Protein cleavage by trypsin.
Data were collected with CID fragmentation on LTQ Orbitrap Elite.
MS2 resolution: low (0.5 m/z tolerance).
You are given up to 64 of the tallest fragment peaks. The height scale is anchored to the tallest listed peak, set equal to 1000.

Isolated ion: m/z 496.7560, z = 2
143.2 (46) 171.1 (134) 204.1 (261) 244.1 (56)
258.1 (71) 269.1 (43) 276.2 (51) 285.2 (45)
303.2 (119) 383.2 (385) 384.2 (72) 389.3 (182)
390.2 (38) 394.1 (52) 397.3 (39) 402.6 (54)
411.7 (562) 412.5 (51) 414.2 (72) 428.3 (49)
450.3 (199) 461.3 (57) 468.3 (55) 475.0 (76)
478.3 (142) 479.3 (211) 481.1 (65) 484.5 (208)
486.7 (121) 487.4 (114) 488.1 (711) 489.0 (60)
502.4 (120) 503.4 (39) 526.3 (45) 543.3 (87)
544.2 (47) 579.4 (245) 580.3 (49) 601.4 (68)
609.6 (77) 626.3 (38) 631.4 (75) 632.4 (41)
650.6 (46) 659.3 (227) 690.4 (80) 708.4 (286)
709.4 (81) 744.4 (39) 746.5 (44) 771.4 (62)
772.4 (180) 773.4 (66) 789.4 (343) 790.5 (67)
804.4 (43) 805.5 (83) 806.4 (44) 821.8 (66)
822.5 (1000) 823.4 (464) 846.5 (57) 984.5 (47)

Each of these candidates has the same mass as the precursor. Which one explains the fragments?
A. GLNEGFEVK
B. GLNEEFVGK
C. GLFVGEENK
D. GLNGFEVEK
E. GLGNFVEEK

B - GLNEEFVGK. b and y ions matched in the spectrum: 9 for A, 15 for B, 6 for C, 9 for D and 8 for E.

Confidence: very high, 99%
Matched peaks: y(7) at 822.5, prec-H2O²⁺ at 488.1, y(7)²⁺ at 411.7, y(7) isotope at 823.4, b(7) at 789.4, y(6) at 708.4, y(2) at 204.1, y(5) at 579.4, y(4) at 450.3, b(7)-NH3 at 772.4, b(2) at 171.1, y(3) at 303.2, b(5) at 543.3, y(7)-NH3 at 805.5, y(6) isotope at 709.4, b(6) at 690.4, b(4) at 414.2, b(7) isotope at 790.5, b(7)-NH3 isotope at 773.4, b(7)-H2O at 771.4, b(8) at 846.5, y(8)²⁺ at 468.3, y(5) isotope at 580.3, a(2) at 143.2, b(5)-NH3 at 526.3, y(7)-NH3 isotope at 806.4, y(7)-H2O at 804.4, b(4)-NH3 at 397.3